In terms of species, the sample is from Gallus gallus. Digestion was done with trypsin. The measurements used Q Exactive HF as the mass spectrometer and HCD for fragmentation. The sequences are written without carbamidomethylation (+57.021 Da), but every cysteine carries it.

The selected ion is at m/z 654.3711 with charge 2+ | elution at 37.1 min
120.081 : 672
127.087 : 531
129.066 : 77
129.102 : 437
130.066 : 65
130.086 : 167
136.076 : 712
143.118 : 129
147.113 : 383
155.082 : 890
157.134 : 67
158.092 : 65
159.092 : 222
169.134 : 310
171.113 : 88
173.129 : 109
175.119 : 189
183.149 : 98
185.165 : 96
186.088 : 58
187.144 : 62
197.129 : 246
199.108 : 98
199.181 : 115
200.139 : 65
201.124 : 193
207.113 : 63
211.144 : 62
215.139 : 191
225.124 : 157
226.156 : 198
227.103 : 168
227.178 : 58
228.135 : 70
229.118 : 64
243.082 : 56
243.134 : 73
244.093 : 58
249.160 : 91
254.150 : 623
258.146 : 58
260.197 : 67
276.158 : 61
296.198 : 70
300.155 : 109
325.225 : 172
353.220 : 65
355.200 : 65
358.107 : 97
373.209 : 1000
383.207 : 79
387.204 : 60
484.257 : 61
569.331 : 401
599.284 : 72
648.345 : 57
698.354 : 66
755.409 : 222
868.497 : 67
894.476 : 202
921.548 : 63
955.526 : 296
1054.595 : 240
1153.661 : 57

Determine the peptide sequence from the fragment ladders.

A neutral mass of 1306.728 Da follows from the precursor at m/z 654.3711 with charge 2+.

y fragments, read from the C-terminus, starting with one water and one proton (19.018):
y1 147.113: +128.095 = K
y2 276.158: +129.045 = E
y3 373.209: +97.051 = P
y5 569.331: +196.122 = a gap that may be P + V (this step gives no order)
y6 755.409: +186.078 = W
y7 868.497: +113.088 = L/I
y8 955.526: +87.029 = S
y9 1054.595: +99.069 = V
y10 1153.661: +99.066 = V
Last y ion to MH+: 154.07 = a gap that may be G + P (this step gives no order)

b ions: N-terminus first, starting mass one proton (1.007):
b2 155.082: +154.075 = a gap that may be G + P (this step gives no order)
b3 254.150: +99.068 = V
b4 353.220: +99.070 = V

Putting the steps together: <gap 154.075>VVSLW<gap 196.122>PEK. This is not a full sequence. L stands for leucine or isoleucine, which have the same mass.

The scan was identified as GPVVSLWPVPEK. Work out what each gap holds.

Gap 154.075 -> GP (154.074)
Gap 196.122 -> PV (196.121)
The peptide's calculated mass is 1306.729 Da.

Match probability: 99%
Matched peaks:
127.087 → a2
129.102 → y1-H2O
130.086 → y1-NH3
147.113 → y1
155.082 → b2
159.092 → immonium W
169.134 → internal PV-CO
173.129 → internal SL-CO
197.129 → internal PV
199.108 → internal PE-CO
201.124 → internal SL
226.156 → a3
227.103 → internal PE
254.150 → b3
258.146 → y2-H2O
276.158 → y2
296.198 → internal PVV
325.225 → a4
353.220 → b4
355.200 → y3-H2O
373.209 → y3
383.207 → internal WPV
387.204 → internal SLW
484.257 → internal SLWP
569.331 → y5
755.409 → y6
868.497 → y7
955.526 → y8
1054.595 → y9
1153.661 → y10